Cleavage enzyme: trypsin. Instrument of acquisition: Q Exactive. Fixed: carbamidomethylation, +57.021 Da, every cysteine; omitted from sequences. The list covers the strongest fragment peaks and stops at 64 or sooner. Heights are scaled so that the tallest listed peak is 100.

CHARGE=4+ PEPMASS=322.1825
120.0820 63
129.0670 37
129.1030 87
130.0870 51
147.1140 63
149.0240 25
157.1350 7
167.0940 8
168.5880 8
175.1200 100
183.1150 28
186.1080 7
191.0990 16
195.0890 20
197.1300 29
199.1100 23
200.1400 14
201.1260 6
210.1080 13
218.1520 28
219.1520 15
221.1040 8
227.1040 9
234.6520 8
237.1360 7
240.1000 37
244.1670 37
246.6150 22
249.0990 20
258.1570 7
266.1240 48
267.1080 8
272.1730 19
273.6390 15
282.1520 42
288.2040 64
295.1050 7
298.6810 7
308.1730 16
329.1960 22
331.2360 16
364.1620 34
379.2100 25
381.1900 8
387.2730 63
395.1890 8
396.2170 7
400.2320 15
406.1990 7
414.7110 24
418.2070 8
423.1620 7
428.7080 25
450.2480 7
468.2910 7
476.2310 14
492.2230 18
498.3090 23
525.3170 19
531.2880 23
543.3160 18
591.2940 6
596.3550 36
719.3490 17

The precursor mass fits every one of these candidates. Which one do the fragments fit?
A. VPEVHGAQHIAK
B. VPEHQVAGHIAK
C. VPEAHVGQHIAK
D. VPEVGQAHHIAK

Candidate B.

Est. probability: 0.99
Labelled peaks: 129.1030 = y1-H2O; 130.0870 = y1-NH3; 147.1140 = y1; 197.1300 = b2; 200.1400 = y2-H2O; 201.1260 = y2-NH3; 218.1520 = y2; 234.6520 = y4²⁺; 298.6810 = y6²⁺; 331.2360 = y3; 396.2170 = y11³⁺; 468.2910 = y4; 525.3170 = y5; 591.2940 = b5; 596.3550 = y6